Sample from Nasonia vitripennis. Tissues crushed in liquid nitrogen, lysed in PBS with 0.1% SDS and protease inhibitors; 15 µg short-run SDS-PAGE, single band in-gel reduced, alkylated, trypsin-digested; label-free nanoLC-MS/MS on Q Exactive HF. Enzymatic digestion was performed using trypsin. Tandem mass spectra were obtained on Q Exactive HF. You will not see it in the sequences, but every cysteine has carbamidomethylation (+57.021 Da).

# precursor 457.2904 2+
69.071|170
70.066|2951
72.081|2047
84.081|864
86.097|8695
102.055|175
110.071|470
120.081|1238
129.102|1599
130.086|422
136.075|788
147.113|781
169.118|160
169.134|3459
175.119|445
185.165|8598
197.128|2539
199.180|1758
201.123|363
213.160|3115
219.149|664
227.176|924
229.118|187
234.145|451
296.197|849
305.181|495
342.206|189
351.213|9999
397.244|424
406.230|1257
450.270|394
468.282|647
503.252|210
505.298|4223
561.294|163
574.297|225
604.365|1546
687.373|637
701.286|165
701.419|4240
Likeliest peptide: IVPVVTASK (99%)
PTMs: none
Theoretical neutral mass: 912.5644 Da
Matched intensity: 87%
Backbone bonds with an ion: 7 of 8
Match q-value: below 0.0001
Residues whose order the peaks leave open: I1-V2
Annotated peaks: 70.066 -> immonium P, 72.081 -> immonium V, 84.081 -> immonium K-NH3, 86.097 -> immonium L/I, 129.102 -> y1-H2O, 130.086 -> y1-NH3, 147.113 -> y1, 169.134 -> internal-VP-CO, 185.165 -> a2, 197.128 -> internal-VP, 201.123 -> internal-VT, 213.160 -> b2, 234.145 -> y2, 296.197 -> internal-VPV, 305.181 -> y3, 342.206 -> y7-H2O++, 351.213 -> y7++, 397.244 -> internal-PVVT, 406.230 -> y4, 468.282 -> internal-PVVTA, 505.298 -> y5, 604.365 -> y6, 701.419 -> y7